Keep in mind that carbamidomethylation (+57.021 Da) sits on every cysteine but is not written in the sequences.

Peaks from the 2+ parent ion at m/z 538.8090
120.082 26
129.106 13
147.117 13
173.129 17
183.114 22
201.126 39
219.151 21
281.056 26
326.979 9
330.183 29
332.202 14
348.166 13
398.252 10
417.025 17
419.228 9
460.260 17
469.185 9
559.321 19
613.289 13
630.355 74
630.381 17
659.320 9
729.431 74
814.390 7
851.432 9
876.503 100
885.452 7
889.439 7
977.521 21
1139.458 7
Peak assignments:
332.20	y3
460.26	y4
559.32	y5
630.36	y6
729.43	y7
876.50	y8
201.13	b2
183.11	b2-H2O
330.18	b3-H2O
173.13	a2
120.08	immonium F
Likeliest peptide: VTFVAVQGQK (firm)
Formula: C49H81N13O14 | Calculated mass: 1075.6026 Da | Mass error: +0.8 ppm | Share of listed intensity explained: 64% | Bonds covered: 6 of 9 | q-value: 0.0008

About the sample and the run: Proteins were proteolysed with trypsin. Instrument used: Orbitrap Fusion.